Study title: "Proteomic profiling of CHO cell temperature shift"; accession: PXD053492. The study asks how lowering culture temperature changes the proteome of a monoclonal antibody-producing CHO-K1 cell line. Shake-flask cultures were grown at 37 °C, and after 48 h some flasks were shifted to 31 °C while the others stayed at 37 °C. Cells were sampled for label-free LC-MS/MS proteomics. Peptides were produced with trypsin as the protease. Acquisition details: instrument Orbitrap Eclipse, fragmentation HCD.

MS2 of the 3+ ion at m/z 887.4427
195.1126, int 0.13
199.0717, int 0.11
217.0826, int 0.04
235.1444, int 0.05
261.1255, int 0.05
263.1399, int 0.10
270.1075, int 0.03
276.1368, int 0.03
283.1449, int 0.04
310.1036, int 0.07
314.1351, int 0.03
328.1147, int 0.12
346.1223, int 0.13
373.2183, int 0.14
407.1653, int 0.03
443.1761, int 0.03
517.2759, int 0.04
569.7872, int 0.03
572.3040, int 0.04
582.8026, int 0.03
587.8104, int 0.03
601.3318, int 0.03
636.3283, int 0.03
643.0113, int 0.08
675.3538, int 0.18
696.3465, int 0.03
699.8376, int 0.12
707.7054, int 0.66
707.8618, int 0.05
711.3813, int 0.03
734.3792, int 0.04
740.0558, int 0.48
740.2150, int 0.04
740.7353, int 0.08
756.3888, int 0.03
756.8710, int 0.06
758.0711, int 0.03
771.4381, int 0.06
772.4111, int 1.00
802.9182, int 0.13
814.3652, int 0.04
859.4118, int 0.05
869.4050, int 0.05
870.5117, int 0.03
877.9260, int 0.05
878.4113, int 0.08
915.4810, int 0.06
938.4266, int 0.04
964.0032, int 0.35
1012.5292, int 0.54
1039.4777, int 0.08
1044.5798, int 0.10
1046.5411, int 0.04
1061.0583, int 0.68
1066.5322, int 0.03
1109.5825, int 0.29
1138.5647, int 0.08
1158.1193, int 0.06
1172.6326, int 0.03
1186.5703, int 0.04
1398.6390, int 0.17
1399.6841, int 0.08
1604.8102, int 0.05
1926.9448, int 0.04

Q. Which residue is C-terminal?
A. Arginine [R].

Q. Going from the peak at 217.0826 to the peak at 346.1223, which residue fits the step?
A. The difference is 129.0397, which corresponds to glutamate (E), residue mass 129.0426.

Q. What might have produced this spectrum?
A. [Acetyl]-SSEPPPPPPQPPTHQSSVGLLDTPR
Confidence in the match: 99%
Runners-up: -

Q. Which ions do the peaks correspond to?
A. int. PP 195.11 | b2-H2O 199.07 | b2 217.08 | int. SEP 314.14 | b3-H2O 328.11 | b3 346.12 | y3 373.22 | b4 443.18 | int. PPPPQ 517.28 | y5 601.33 | y7 771.44 | y22³⁺ 772.41 | y15²⁺ 802.92 | y8 870.51 | y17²⁺ 915.48 | y18²⁺ 964.00 | y19²⁺ 1012.53 | b10-NH3 1039.48 | y10 1044.58 | y20²⁺ 1061.06 | y21²⁺ 1109.58 | y22²⁺ 1158.12 | y11 1172.63 | b23-NH3²⁺ 1186.57 | y15 1604.81